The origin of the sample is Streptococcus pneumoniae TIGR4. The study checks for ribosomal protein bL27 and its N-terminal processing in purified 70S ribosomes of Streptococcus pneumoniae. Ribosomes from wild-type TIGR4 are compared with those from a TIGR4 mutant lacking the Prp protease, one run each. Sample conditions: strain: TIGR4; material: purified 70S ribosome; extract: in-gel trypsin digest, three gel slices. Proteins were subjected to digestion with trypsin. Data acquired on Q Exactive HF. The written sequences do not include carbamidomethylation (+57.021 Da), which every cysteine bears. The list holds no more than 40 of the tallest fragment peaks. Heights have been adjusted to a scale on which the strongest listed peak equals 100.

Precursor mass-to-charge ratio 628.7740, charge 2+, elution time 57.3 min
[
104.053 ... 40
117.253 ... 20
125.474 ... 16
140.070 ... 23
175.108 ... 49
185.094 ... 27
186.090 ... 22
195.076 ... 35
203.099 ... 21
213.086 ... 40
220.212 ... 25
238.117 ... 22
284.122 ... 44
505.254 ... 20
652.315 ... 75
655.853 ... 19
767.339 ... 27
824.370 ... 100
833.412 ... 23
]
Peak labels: [(505.254, "y4"), (652.315, "y5"), (767.339, "y6"), (824.370, "y7"), (213.086, "b2-H2O"), (284.122, "b3-H2O"), (203.099, "a2"), (104.053, "imm(M)")]
Sequence: ETAMGDFAQMR
Confidence: probable, 90%
Other candidates: none
Calculated mass: 1255.5325 Da; Precursor mass error: +0.7 ppm; Species: Streptococcus pneumoniae; Observed mass: 1255.533 Da; Stretches of unproven order: E1-M4, A8-R11